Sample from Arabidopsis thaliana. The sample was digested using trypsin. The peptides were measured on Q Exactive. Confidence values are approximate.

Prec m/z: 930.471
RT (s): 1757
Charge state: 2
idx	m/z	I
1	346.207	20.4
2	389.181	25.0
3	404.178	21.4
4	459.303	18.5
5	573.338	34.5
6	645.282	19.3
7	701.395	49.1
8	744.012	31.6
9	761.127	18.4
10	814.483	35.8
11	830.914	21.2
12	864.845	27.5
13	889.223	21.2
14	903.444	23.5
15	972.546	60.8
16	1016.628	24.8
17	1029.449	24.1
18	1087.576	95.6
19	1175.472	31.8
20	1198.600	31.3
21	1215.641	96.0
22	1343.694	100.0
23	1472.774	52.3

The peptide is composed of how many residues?
Peptide length = 16 residues.

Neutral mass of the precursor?
The calculation (m/z − 1.00728) × 2 returns 1858.927 Da.

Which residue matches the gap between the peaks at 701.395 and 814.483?
The two peaks differ by 113.088; this matches leucine or isoleucine (L/I), residue mass 113.084.

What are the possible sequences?
LQM(+15.99)QQQDSAIQNLQAK, 99%

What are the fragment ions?
m/z 346.207: y3
m/z 389.181: b3
m/z 573.338: y5
m/z 701.395: y6
m/z 814.483: y7
m/z 972.546: y9
m/z 1029.449: b9-NH3
m/z 1087.576: y10
m/z 1198.600: y11-NH3
m/z 1215.641: y11
m/z 1343.694: y12

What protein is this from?
Kinesin-like protein KIN-14A (KIN14A, Q9LX99), residues 566 to 581 (not unique: other genes encoding it, 4).

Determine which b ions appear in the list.
b3.

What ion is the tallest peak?
That peak, m/z 1343.694, is y12: the last 12 residues (QQDSAIQNLQAK), charge 1+.